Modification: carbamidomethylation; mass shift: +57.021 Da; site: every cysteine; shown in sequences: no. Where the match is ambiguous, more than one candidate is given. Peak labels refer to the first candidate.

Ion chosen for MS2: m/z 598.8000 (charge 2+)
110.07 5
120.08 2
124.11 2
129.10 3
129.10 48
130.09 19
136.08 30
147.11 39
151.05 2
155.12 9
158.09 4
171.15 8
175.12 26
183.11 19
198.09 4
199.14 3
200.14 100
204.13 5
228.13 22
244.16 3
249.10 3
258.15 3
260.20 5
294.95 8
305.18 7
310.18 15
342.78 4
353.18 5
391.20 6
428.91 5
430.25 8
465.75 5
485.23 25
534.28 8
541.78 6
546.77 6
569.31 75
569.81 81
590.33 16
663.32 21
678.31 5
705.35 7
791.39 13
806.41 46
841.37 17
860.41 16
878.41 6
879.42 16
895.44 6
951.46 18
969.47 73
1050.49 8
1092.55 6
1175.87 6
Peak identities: 147.11 (y1); 204.13 (y2); 305.18 (y3); 590.33 (y5); 705.35 (y6); 353.18 (y6++); 806.41 (y7); 969.47 (y8); 485.23 (y8++); 541.78 (y9++); 228.13 (b2); 391.20 (b3); 1050.49 (b9); 129.10 (y1-H2O); 130.09 (y1-NH3); 951.46 (y8-H2O); 200.14 (a2); 136.08 (immonium Y)
Hits:
* NLYTDRETGK (prob. 99%)
Elemental formula: C50H81N15O19 | Calculated mass: 1195.5833 Da | Error: +1.8 ppm | Explained intensity: 53% | From protein: RNA-binding protein FUS (FUS, P35637) | Location: 323-332

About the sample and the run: The sample was prepared from Homo sapiens. Fragmentation used: HCD.